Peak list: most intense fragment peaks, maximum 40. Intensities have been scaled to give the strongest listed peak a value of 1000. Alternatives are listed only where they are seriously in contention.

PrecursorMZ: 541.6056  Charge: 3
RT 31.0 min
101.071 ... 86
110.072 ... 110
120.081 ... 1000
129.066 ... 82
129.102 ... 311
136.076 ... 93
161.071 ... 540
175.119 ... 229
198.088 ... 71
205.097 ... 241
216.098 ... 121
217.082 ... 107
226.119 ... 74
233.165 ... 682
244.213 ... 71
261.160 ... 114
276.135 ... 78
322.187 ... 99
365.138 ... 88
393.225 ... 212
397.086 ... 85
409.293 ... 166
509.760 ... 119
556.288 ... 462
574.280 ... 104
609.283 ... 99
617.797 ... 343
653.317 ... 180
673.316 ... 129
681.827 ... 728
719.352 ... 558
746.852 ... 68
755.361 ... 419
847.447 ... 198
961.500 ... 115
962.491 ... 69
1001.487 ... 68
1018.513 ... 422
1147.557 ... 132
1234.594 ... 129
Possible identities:
- IFGASEGNKYYAFR (99%)
Elemental formula: C76H107N19O21; Precursor mass error: +3.7 ppm; Explained intensity: 83%; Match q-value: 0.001; Observed mass: 1621.795 Da
Ion assignments:
- 101.071: internal GA-CO
- 120.081: immonium F
- 129.066: internal GA
- 136.076: immonium Y
- 175.119: y1
- 198.088: internal GAS-H2O
- 205.097: internal FG
- 216.098: internal GAS
- 217.082: internal SE
- 233.165: a2
- 261.160: b2
- 276.135: internal FGA
- 322.187: y2
- 393.225: y3
- 509.760: y8²⁺
- 556.288: y4
- 574.280: y9²⁺
- 609.283: y10-NH3²⁺
- 617.797: y10²⁺
- 653.317: y11²⁺
- 673.316: y12-NH3²⁺
- 681.827: y12²⁺
- 719.352: y5
- 746.852: y13-NH3²⁺
- 755.361: y13²⁺
- 847.447: y6
- 961.500: y7
- 1001.487: y8-NH3
- 1018.513: y8
- 1147.557: y9
- 1234.594: y10

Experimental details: The sample material stems from Diaphorina citri. Peptides analyzed as is, no protease digest. Instrument of acquisition: Orbitrap Fusion Lumos.